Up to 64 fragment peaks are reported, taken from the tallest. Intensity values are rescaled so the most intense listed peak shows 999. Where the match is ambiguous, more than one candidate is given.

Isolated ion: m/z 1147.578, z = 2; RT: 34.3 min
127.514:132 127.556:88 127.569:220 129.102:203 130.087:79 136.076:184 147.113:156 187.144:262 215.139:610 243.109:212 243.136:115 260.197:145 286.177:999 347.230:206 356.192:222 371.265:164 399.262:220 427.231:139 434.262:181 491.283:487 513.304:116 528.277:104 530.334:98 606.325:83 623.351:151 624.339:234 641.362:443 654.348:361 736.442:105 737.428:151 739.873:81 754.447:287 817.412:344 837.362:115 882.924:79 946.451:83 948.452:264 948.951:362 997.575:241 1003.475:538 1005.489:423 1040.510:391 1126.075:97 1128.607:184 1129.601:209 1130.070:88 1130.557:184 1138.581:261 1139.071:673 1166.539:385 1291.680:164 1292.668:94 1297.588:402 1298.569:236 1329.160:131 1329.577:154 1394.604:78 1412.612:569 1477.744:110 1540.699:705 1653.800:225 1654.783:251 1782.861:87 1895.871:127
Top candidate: TLAINQIKDMYGEYYGSSIK, confident, 99%
Formula: C103H160N24O33S; Calculated mass: 2293.1300 Da; Matched intensity: 82%; Cleavages seen: 18 of 19; Protein match: Protein G-related albumin-binding (GA) module domain-containing protein (MMP0234, Q6M0N6); Position in protein: 117-136; Measured neutral mass: 2293.141 Da; Order not fixed by the main ion series: T1-L2
Matched peaks: 129.102 [y1-H2O], 130.087 [y1-NH3], 136.076 [Imm-Y], 147.113 [y1], 187.144 [a2], 215.139 [b2], 243.109 [internal NQ], 260.197 [y2], 286.177 [b3], 347.230 [y3], 356.192 [internal INQ], 371.265 [a4], 399.262 [b4], 427.231 [internal AINQ], 434.262 [y4], 491.283 [y5], 513.304 [b5], 623.351 [b6-H2O], 624.339 [b6-NH3], 641.362 [b6], 654.348 [y6], 736.442 [b7-H2O], 737.428 [b7-NH3], 754.447 [b7], 817.412 [y7], 946.451 [y8], 948.452 [y16^2+], 948.951 [y16^2+ isotope], 997.575 [b9], 1003.475 [y9], 1040.510 [y18^2+], 1128.607 [b10], 1129.601 [b10 isotope], 1138.581 [precursor-H2O^2+], 1139.071 [precursor-NH3^2+], 1166.539 [y10], 1291.680 [b11], 1297.588 [y11], 1394.604 [y12-H2O], 1412.612 [y12], 1477.744 [b13], 1540.699 [y13], 1653.800 [y14], 1895.871 [y16]

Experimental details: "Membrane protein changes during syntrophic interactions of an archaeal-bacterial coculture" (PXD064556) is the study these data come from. Species in the dataset: Nitratidesulfovibrio vulgaris str. Hildenborough and Methanococcus maripaludis S2. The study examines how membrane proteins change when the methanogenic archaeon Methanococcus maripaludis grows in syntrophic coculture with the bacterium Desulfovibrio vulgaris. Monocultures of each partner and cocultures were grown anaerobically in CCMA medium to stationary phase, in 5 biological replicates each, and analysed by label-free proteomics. Proteins were proteolysed with trypsin. For these measurements the instrument was Orbitrap Exploris 480 and fragmentation was done by HCD.